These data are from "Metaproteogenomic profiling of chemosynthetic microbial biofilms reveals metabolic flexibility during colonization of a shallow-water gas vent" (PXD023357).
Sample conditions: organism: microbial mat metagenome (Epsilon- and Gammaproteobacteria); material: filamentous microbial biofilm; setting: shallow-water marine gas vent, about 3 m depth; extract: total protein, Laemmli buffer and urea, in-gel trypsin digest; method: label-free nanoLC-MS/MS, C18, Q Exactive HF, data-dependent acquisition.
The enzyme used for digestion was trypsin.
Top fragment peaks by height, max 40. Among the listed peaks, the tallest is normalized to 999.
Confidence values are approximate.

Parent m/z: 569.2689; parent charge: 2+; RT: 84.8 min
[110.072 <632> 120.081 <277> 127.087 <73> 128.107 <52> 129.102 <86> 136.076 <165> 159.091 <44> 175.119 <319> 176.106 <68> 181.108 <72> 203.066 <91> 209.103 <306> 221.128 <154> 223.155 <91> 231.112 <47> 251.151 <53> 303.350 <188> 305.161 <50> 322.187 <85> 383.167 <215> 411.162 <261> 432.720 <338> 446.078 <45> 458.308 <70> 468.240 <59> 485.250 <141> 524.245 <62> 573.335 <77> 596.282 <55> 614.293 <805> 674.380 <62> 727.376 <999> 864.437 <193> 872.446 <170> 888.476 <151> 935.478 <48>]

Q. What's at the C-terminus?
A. Residue: arginine (R).

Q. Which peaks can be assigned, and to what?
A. 175.119 [y1 +R]; 322.187 [y2 +F]; 485.250 [y3 +Y]; 614.293 [y4 +E]; 727.376 [y5 +I]; 864.437 [y6 +H]; 432.720 [y6++]; 935.478 [y7 +A]; 468.240 [y7++]; 203.066 [b2 +SD]; 411.162 [b4 +AH]; 524.245 [b5 +I]; 305.161 [y2-NH3]; 596.282 [y4-H2O]; 383.167 [a4]; 181.108 [internal-AH-CO]; 209.103 [internal-AH]; 223.155 [internal-HI-CO]; 251.151 [internal-HI]; 110.072 [Imm-H]; 120.081 [Imm-F]; 136.076 [Imm-Y]

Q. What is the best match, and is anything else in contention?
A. SDAHIEYFR, 99%

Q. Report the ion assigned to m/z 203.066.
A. The m/z 203.066 peak is b2, meaning the first 2 residues (SD), charge 1+.

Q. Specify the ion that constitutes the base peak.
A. m/z: 727.376 | Ion: y5 | Description: the last 5 residues (IEYFR), charge 1+

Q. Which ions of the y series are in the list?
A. y1, y2, y3, y4, y5, y6 and y7.